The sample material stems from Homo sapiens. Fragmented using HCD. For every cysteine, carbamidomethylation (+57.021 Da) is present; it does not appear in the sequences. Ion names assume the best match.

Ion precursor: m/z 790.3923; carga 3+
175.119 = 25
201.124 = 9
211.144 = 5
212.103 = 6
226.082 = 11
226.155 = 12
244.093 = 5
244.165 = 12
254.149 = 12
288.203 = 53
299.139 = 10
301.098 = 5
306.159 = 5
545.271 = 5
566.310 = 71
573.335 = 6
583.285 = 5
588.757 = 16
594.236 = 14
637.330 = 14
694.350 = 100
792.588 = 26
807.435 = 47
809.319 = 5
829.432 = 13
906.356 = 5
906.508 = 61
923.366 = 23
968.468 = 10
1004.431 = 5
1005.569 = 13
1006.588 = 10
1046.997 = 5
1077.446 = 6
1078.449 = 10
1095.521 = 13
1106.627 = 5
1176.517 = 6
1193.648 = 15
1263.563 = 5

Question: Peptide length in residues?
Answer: The peptide is 22 residues long.

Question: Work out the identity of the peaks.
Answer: 175.12 is y1 +R | 288.20 is y2 +L | 637.33 is y5 +AYD | 694.35 is y6 +G | 807.44 is y7 +L | 906.51 is y8 +V | 1005.57 is y9 +V | 1106.63 is y10 +T | 1193.65 is y11 +S | 594.24 is b5 | 809.32 is b7 +SQ | 923.37 is b8 +N | 1077.45 is b10 +PG | 1176.52 is b11 +V | 1263.56 is b12 +S | 301.10 is b3-H2O | 906.36 is b8-NH3 | 201.12 is int. TV | 212.10 is int. NP | 254.15 is int. PGV

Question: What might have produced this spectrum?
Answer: ASCFQSQNPGVSTVVLGAYDLR
Estimated confidence: 99%
Alternatives: none